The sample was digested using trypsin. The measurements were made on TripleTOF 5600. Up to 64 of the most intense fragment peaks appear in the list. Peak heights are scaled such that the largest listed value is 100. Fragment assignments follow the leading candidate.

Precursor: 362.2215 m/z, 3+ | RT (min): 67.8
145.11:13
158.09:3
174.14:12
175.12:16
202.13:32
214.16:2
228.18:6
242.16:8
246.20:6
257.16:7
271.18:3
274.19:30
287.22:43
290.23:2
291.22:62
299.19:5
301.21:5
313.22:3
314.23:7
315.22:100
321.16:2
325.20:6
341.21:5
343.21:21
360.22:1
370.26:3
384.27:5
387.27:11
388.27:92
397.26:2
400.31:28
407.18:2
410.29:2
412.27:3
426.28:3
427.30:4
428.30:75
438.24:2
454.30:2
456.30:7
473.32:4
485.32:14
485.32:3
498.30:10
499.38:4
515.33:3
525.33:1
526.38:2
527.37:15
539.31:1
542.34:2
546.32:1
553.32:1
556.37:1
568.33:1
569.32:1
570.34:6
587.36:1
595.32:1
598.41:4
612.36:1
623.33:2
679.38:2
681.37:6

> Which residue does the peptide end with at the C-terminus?
Arginine, symbol R.

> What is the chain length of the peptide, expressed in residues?
Number of residues: 8.

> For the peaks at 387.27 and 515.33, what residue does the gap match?
For a gap of 128.06, the match is glutamine (Q), with residue mass 128.06.

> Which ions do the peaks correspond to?
m/z 145.11: intact tag
m/z 158.09: y1-NH3
m/z 175.12: y1
m/z 242.16: b1
m/z 257.16: y2-NH3
m/z 274.19: y2
m/z 315.22: a2
m/z 325.20: b2-H2O
m/z 343.21: b2
m/z 387.27: y3
m/z 428.30: a3
m/z 456.30: b3
m/z 498.30: y4-NH3
m/z 515.33: y4
m/z 553.32: b4-NH3
m/z 570.34: b4
m/z 681.37: b5-NH3

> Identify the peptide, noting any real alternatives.
- [iTRAQ4plex]-PTLNQLVR [very high]